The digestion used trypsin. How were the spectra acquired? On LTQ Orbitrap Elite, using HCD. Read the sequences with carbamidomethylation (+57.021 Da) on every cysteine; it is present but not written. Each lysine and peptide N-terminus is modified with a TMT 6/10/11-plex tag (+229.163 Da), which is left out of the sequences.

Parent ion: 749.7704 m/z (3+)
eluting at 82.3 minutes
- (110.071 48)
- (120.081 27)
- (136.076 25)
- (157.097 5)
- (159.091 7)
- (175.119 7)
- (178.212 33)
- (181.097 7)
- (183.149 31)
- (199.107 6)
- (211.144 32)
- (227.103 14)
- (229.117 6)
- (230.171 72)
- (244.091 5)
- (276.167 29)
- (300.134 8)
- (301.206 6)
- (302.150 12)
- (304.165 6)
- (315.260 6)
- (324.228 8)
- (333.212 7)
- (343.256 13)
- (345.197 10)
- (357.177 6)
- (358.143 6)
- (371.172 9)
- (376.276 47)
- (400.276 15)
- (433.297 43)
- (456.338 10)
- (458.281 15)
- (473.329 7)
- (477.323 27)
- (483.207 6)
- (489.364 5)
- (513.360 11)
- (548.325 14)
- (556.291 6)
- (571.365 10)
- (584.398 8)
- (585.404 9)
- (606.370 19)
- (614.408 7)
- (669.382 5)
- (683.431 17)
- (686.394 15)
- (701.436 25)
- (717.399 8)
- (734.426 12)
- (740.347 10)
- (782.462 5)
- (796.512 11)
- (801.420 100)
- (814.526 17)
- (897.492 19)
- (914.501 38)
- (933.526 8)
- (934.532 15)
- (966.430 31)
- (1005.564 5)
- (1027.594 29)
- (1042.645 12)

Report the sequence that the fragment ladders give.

With m/z 749.7704 and charge 3+, the precursor has a neutral mass of 2246.289 Da.

Series: y; read from: C-terminus; start: water plus a proton (19.018):
y1 376.276: +357.258 = K(+229.16)
y2 477.323: +101.047 = T
y3 606.370: +129.047 = E
y4 734.426: +128.056 = Q
y5 897.492: +163.066 = Y
Step from the last y ion to MH+: 1349.80 = a gap of unknown composition

b ladder from the N-terminus, baseline proton = 1.007:
b1 345.197: +344.190 = D with the terminal +229.16
b2 458.281: +113.084 = L/I
b3 571.365: +113.084 = L/I
b4 686.394: +115.029 = D
b5 801.420: +115.026 = D
b6 914.501: +113.081 = L/I
b7 1027.594: +113.093 = L/I

The complement of y 897.492 lies 323.22 from b 1027.594: a gap of unknown composition

That gives DLLDDLL[gap 323.22]YQETK; these steps do not settle the rest. L stands for leucine or isoleucine, which have the same mass.

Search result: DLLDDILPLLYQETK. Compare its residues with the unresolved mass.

323.22 = PLL (calculated 323.221)
Total: 2246.282 Da calculated, 2246.289 Da from the precursor.

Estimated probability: 99%
Explained peaks: y1+ (376.28), y2+ (477.32), y3+ (606.37), y4+ (734.43), y5+ (897.49), b1+ (345.20), b2+ (458.28), b3+ (571.37), b4+ (686.39), b5+ (801.42), b6+ (914.50), b7+ (1027.59), y4-NH3+ (717.40), ILP internal (324.23), imm Y (136.08), intact tag (230.17)